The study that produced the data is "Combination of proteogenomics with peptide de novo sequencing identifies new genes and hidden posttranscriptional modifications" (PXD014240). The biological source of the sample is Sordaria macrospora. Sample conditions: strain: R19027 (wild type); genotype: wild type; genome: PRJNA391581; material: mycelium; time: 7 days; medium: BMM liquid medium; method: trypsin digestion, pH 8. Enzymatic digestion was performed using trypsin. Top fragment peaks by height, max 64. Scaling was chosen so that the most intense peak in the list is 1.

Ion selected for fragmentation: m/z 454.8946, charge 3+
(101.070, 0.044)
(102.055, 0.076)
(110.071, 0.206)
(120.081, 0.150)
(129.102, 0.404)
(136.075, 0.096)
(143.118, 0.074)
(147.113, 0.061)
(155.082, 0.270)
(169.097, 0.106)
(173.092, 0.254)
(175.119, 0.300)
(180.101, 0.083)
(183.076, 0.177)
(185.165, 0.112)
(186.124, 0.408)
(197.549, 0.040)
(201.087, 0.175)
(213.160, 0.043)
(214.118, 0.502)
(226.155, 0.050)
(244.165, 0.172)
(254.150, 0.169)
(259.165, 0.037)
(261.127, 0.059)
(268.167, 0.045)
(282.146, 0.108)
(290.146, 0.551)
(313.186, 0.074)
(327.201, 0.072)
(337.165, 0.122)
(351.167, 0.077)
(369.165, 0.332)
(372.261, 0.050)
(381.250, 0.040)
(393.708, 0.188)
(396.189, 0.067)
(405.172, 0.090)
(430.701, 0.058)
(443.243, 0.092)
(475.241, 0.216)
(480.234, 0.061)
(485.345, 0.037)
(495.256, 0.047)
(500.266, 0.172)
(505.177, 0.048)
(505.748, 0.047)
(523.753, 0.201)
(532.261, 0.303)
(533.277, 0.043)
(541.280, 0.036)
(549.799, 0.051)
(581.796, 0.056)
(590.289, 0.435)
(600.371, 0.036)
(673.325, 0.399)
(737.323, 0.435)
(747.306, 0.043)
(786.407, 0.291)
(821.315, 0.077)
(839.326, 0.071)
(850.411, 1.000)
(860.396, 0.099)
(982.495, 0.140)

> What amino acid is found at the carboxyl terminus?
The residue is arginine (R).

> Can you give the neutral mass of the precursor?
The neutral mass is 1361.662 Da, from (m/z − 1.00728) × 3.

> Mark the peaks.
175.12: y1
290.15: y2
405.17: y3
590.29: y5
737.32: y6
369.17: y6++
850.41: y7
475.24: y8++
532.26: y9++
581.80: y10++
201.09: b2
673.33: y6-CH4SO
337.17: y6-CH4SO++
786.41: y7-CH4SO
443.24: y8-CH4SO++
500.27: y9-CH4SO++
523.75: y9-NH3++
549.80: y10-CH4SO++
183.08: b2-H2O
282.15: b3-H2O
396.19: b4-H2O
495.26: b5-H2O
102.06: a1
173.09: a2
185.17: internal-VI-CO
186.12: internal-GK
213.16: internal-VI
214.12: internal-VN
261.13: internal-IM[+15.9949]
313.19: internal-VNV
327.20: internal-NVI

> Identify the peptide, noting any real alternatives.
EAVNVIM[+15.9949]GKDDR
Est. probability: 99%

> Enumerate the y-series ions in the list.
y1, y2, y3, y5, y6, y7, y8, y9 and y10.

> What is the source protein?
Phospho-2-dehydro-3-deoxyheptonate aldolase (SMACR_03269, A0A8S9A1B4), residues 48 to 59.